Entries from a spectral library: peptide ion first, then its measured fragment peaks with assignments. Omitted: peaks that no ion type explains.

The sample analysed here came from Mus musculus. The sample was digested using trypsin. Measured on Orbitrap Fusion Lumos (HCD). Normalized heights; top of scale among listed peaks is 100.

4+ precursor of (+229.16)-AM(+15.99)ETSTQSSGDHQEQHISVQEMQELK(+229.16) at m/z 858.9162
230.1702 12 tag ion
258.1086 7 internal QE
376.2759 28 y1
389.1494 4 internal QEM
489.3601 27 y2
577.2852 5 b3
600.3929 4 y3-H2O
618.4027 28 y3
667.2919 6 b16 3+
678.3320 7 b4
729.4352 12 y4-NH3
733.9976 6 b18 3+
739.3267 5 b12 2+
746.4615 25 y4
765.3675 6 b5
794.3431 7 b13-H2O 2+
794.8456 100 b13-NH3 2+
803.3566 9 b13 2+
809.7071 7 b20 3+
866.4135 5 b6
867.8772 16 b14 2+
877.5013 23 y5
922.9000 4 b15-H2O 2+
930.4736 4 b7-CH4SO
931.9053 41 b15 2+
988.5358 4 y6-H2O
994.4706 4 b7
1000.4340 22 b16 2+
1006.5432 18 y6
1056.9747 5 b17 2+
1091.4863 6 b18-H2O 2+
1117.5743 5 y7-NH3
1134.6029 11 y7
1233.6743 5 y8
1276.5844 7 b11-CH4SO
1320.7037 10 y9
1340.5787 7 b11
P(correct): 99%

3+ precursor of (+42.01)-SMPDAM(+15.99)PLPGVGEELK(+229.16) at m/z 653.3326
155.0814 21 internal PG
159.0763 7 internal DA-CO
183.1491 11 internal PL-CO
187.0712 13 internal DA
211.1439 4 internal PL
213.0869 18 internal PD
219.0798 3 internal AM(+15.99)
230.1700 25 tag ion
243.0796 10 b2-H2O
245.0953 5 internal M(+15.99)P
254.1498 10 internal PGV
284.1241 39 internal PDA
311.1715 5 internal PGVG
316.1136 4 internal GEE
334.1067 4 internal DAM(+15.99)
344.1277 3 internal MPD
358.1797 6 internal M(+15.99)PL
365.2187 3 y4-H2O 2+
376.2758 100 y1
431.1595 62 internal PDAM(+15.99)
440.2140 8 internal PGVGE
473.1705 4 b4
489.3600 65 y2
520.3040 5 y8-H2O 2+
528.2123 15 internal PDAM(+15.99)P
529.3086 15 y8 2+
544.2075 7 b5
569.2568 9 internal PGVGEE
600.3919 9 y3-H2O
618.4025 38 y3
641.2962 17 internal PDAM(+15.99)PL
729.4352 4 y4-H2O
747.4454 13 y4
786.4538 5 y5-H2O
804.4663 60 y5
903.5352 9 y6
960.5563 16 y7
1039.5986 8 y8-H2O
1057.6086 78 y8
1267.7471 8 y10
P(correct): 99%

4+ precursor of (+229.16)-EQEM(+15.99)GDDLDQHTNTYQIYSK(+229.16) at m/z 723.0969
136.0758 66 immonium Y
230.1705 17 tag ion
359.2137 8 b1
376.2766 34 y1
463.3089 99 y2
487.2725 12 b2
588.3203 6 a3
608.3619 5 y3-H2O
616.3154 24 b3
626.3724 100 y3
739.4568 30 y4
763.3507 6 b4
772.3320 6 b11 2+
772.8333 8 b11 2+ isotope
822.8559 6 b12 2+
823.3576 9 b12 2+ isotope
850.4903 6 y5-NH3
867.5157 7 y5
870.8719 4 b13-H2O 2+
871.3766 7 b13-H2O 2+ isotope
879.8771 8 b13 2+
880.3801 14 b13 2+ isotope
921.3958 12 b14-H2O 2+
930.4011 5 b14 2+
935.4006 6 b6
986.4282 11 b7-CH4SO
1003.4293 5 b15-NH3 2+
1050.4269 12 b7
1214.5393 11 b9-CH4SO
1215.5425 12 b9-CH4SO isotope
1278.5382 9 b9
1279.5415 10 b9 isotope
1342.5980 7 b10-CH4SO
1406.5977 7 b10
1407.5999 10 b10 isotope
P(correct): 99%

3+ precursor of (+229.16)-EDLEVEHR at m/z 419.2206
156.5926 4 y2 2+
158.0924 4 y1-NH3
175.1189 40 y1
215.1391 6 internal LE-CO
230.1702 19 tag ion
243.1339 6 internal LE
249.0981 8 internal EH-H2O
267.1087 4 internal EH
295.1511 9 y2-NH3
312.1779 33 y2
331.2180 4 a1
359.2129 14 b1
423.2105 5 y3-H2O
441.2202 16 y3
474.2396 100 b2
540.2887 15 y4
559.3279 7 a3
587.3234 23 b3
651.3206 6 y5-H2O
669.3305 4 y5
688.3700 6 a4
716.3652 17 b4
P(correct): 99%

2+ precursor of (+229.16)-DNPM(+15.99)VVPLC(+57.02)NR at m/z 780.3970
175.1187 8 y1
230.1698 12 tag ion
272.1349 2 y2-NH3
289.1620 3 y2
345.1970 18 b1
371.1744 3 internal PLC(+57.02)
431.2450 12 a2
432.1654 3 y3-NH3
442.2137 3 b2-NH3
459.2399 20 b2
485.2161 2 internal PLC(+57.02)N
556.2925 2 b3
639.3297 8 b4-CH4SO
642.3030 9 y5-NH3
659.3290 16 y5
703.3276 4 b4
738.3978 16 b5-CH4SO
748.3979 100 parent-CH4SO 2+
758.3970 7 y6
802.3959 5 b5
837.4659 16 b6-CH4SO
857.4655 10 y7
901.4651 5 b6
940.5018 5 y8-CH4SO
1037.5551 27 y9-CH4SO
1151.5981 24 y10-CH4SO
1215.5964 3 y10
P(correct): 99%

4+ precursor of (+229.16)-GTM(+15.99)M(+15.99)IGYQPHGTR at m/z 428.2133
136.0758 35 immonium Y
158.0926 6 y1-NH3
175.1190 24 y1
193.0973 31 internal GY-CO
195.0878 5 internal HG
207.1242 6 internal PH-CO
221.0922 5 internal GY
230.1703 10 tag ion
235.1190 14 internal PH
235.6272 12 y4 2+
284.1539 9 y5 2+
287.1919 11 b1
333.1884 37 y3
339.1779 8 y6-H2O 2+
339.6699 9 y6-NH3 2+
360.2448 15 a2
370.2290 25 b2-H2O
388.2397 60 b2
453.2207 6 y4-NH3
470.2472 28 y4
471.2766 20 b3-CH4SO
517.2646 4 b3-H2O
535.2751 40 b3
550.2736 6 y5-NH3
567.2999 100 y5
618.3121 8 b4-CH4SO
678.3319 12 y6-NH3
682.3105 7 b4
695.3580 10 y6
915.4421 12 y8
P(correct): 99%